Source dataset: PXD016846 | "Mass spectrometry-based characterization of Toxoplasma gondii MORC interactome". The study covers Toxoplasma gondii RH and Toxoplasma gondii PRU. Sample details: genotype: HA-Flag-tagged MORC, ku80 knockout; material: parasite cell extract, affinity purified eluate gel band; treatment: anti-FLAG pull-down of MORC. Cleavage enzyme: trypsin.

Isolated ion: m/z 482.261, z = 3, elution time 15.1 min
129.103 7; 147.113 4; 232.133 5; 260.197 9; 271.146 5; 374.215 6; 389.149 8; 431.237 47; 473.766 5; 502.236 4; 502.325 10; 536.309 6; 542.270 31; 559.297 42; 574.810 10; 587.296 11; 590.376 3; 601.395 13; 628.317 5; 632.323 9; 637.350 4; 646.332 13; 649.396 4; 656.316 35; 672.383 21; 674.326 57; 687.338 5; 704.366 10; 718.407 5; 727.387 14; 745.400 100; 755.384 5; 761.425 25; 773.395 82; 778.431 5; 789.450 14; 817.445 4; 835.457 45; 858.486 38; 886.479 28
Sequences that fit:
1. RPFGESVLQGAAGR | fairly high, 90%
Modified residues: none; Monoisotopic mass: 1443.7583 Da; Intensity explained: 68%; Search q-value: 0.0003; Precursor neutral mass: 1443.761 Da; Order taken from the database: R1-E5, A11-R14
Peak labels: 374.215 (y4), 431.237 (y5), 559.297 (y6), 672.383 (y7), 858.486 (y9), 587.296 (b5), 674.326 (b6), 773.395 (b7), 886.479 (b8), 542.270 (y6-NH3), 656.316 (b6-H2O), 755.384 (b7-H2O), 646.332 (a6), 745.400 (a7)